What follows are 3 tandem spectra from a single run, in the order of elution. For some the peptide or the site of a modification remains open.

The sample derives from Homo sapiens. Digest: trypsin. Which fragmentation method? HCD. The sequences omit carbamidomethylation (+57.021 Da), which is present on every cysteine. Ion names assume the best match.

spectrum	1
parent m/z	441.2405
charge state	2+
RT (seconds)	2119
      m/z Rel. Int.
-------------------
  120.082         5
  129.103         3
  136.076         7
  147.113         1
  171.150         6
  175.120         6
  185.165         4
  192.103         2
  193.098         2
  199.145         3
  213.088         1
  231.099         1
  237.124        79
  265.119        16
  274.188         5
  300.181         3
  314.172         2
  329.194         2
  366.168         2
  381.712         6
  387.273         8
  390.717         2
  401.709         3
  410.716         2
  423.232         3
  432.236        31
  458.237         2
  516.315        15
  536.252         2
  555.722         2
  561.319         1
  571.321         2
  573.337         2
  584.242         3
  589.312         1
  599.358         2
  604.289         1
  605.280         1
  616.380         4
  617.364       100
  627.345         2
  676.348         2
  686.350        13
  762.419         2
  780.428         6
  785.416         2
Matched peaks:
ion	m/z
y1+ +R	175.120
y2+ +V	274.188
y3+ +L	387.273
y4+ +Q[+0.9840]	516.315
y5+ +T	617.364
y6+ +Y	780.428
y6++	390.717
b2+ +TY	265.119
b3+ +T	366.168
y5-H2O+	599.358
y5-H2O++	300.181
y6-H2O+	762.419
y6-H2O++	381.712
a2+	237.124
precursor-H2O++	432.236
internal TQ[+0.9840]-H2O	213.088
internal TQ[+0.9840]	231.099
imm Y	136.076
Putative IDs:
1. TYTQ[+0.9840]LVR | 0.99
Calculated monoisotopic mass: 880.4654 Da | From protein: U5 small nuclear ribonucleoprotein 200 kDa helicase (SNRNP200, O75643) | Protein's organism: Homo sapiens | Observed mass: 880.466 Da | Stretches of unproven order: none

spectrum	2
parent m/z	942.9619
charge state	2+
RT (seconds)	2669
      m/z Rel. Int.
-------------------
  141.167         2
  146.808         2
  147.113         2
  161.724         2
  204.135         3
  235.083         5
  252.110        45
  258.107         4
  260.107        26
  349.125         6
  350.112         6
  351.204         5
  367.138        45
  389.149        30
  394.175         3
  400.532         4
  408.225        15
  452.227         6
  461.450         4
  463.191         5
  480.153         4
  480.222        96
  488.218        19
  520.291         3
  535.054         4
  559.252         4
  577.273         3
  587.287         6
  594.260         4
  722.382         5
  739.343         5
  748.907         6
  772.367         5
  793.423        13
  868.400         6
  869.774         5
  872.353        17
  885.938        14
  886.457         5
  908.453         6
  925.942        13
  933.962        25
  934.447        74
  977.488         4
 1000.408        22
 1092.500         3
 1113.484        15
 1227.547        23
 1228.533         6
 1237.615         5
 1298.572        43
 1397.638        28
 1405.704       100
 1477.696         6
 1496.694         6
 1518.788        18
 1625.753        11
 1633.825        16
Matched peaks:
ion	m/z
y1+ +K	147.113
y2+ +G	204.135
y3+ +F	351.204
y4+ +G	408.225
y7+ +SNI	722.382
y8+ +A	793.423
y9+ +D	908.453
y12+ +TEV	1237.615
y14+ +PA	1405.704
y15+ +L	1518.788
y16+ +D	1633.825
y17++ +H	885.938
b2+ +NH	252.110
b3+ +D	367.138
b4+ +L	480.222
b5+ +P	577.273
b10+	1092.500
b14+	1477.696
b2-NH3+	235.083
b3-H2O+	349.125
b3-NH3+	350.112
b4-NH3+	463.191
a4+	452.227
precursor-H2O++	933.962
precursor-NH3++	934.447
Putative IDs:
1. NHDLPATEVDASNIGFGK | 0.99
Calculated monoisotopic mass: 1883.9014 Da | From protein: RNA-binding region-containing protein 3 (RNPC3, Q96LT9) | Protein's organism: Homo sapiens | Observed mass: 1883.909 Da | Stretches of unproven order: T7-V9, S12-I14

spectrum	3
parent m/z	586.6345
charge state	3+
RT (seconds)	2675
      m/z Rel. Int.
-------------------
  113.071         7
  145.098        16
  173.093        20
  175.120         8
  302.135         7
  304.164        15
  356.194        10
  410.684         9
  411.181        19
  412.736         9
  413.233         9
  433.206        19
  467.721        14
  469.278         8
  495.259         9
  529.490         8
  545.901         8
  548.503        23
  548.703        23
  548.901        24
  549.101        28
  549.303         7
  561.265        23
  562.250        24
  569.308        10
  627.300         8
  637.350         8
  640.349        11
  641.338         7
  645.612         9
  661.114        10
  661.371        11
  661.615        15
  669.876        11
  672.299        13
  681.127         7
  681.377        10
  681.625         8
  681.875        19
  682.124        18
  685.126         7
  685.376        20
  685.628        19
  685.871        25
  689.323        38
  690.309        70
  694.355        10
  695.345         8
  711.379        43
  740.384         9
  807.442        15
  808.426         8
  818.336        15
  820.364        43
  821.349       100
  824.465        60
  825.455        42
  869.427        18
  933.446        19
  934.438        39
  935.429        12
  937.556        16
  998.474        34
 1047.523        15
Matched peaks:
ion	m/z
y1+ +R	175.120
y2+ +E	304.164
y3+ +E	433.206
y4+ +Q	561.265
y5+ +Q[+0.9840]	690.309
y6+ +M	821.349
y6++	411.181
y7+ +L	934.438
y7++	467.721
y8+ +L	1047.523
b5+	569.308
b6+ +A	640.349
b7+ +A	711.379
b8+ +L	824.465
b9+ +L	937.556
y5-H2O+	672.299
b7-NH3+	694.355
b8-NH3+	807.442
Putative IDs:
1. LAQQQAALLMQ[+0.9840]QEER | 0.55
2. LAQQQAALLMQQ[+0.9840]EER | 0.45
Same sequence; the site is what is uncertain.
From protein: Splicing factor 3B subunit 2 (SF3B2, Q13435) | Protein's organism: Homo sapiens | Observed mass: 1756.882 Da